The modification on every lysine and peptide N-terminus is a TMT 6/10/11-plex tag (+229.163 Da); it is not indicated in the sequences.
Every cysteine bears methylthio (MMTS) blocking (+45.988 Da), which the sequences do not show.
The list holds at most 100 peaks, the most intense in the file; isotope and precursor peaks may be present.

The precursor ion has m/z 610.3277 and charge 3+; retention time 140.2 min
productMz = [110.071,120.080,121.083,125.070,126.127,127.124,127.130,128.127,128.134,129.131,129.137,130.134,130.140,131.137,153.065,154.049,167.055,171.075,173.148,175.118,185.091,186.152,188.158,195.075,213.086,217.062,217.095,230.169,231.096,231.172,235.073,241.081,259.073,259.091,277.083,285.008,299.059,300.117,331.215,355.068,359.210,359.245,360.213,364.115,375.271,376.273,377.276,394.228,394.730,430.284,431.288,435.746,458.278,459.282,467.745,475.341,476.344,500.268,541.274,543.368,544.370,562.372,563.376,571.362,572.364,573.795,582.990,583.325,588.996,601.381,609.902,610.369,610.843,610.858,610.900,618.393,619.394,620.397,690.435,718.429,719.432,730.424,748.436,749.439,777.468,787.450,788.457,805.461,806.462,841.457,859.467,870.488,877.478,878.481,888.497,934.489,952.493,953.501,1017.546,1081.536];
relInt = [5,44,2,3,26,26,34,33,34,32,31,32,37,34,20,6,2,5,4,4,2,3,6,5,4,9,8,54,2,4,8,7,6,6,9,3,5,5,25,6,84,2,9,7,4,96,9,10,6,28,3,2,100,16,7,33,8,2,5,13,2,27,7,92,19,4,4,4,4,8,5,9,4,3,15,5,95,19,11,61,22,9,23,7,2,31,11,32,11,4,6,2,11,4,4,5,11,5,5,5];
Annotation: immonium F at 120.080, immonium F isotope at 121.083, reporter ion at 126.127, reporter ion at 127.124, reporter ion at 127.130, reporter ion at 128.127, reporter ion at 128.134, reporter ion at 129.131, reporter ion at 129.137, reporter ion at 130.134, reporter ion at 130.140, reporter ion at 131.137, int SM(+15.99)-H2O at 217.062, whole tag at 230.169, int EE-CO at 231.096, whole tag isotope at 231.172, int SM(+15.99) at 235.073, int EE-H2O at 241.081, int M(+15.99)E-H2O at 259.073, int EE at 259.091, int M(+15.99)E at 277.083, a_1 at 331.215, b_1 at 359.210, y_1-NH3 at 359.245, b_1 isotope at 360.213, int SM(+15.99)E at 364.115, y_1 at 376.273, y_1 isotope at 377.276, a_2 at 430.284, a_2 isotope at 431.288, b_2 at 458.278, b_2 isotope at 459.282, y_2 at 475.341, y_2 isotope at 476.344, a_3 at 543.368, a_3 isotope at 544.370, y_3 at 562.372, y_3 isotope at 563.376, b_3 at 571.362, b_3 isotope at 572.364, precursor-CH4SO^3+ at 588.996, y_4-H2O at 601.381, y_4 at 619.394, y_4 isotope at 620.397, a_4 at 690.435, b_4 at 718.429, b_4 isotope at 719.432, y_5-H2O at 730.424, y_5 at 748.436, y_5 isotope at 749.439, a_5 at 777.468, b_5-H2O at 787.450, b_5-H2O isotope at 788.457, b_5 at 805.461, b_5 isotope at 806.462, y_6-H2O at 859.467, y_6 at 877.478, y_6 isotope at 878.481, b_6-CH4SO at 888.497, b_6-H2O at 934.489, b_6 at 952.493, b_6 isotope at 953.501, b_7 at 1081.536
Best match: EVIFSM(+15.99)EEGSVK
Probability correct: 99%
Modified residues: oxidation on M6
Elemental formula: C75[13C]8H135N15[15N]2O26S
Calculated mass: 1827.9694 Da
Explained intensity: 88%
Bond coverage: 11 of 11
Precursor neutral mass: 1827.961 Da

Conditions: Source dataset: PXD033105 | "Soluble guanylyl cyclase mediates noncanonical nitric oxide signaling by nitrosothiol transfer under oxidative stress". The study's record names Mus musculus and Rattus norvegicus. Cleaved with trypsin. Measured on Q Exactive HF.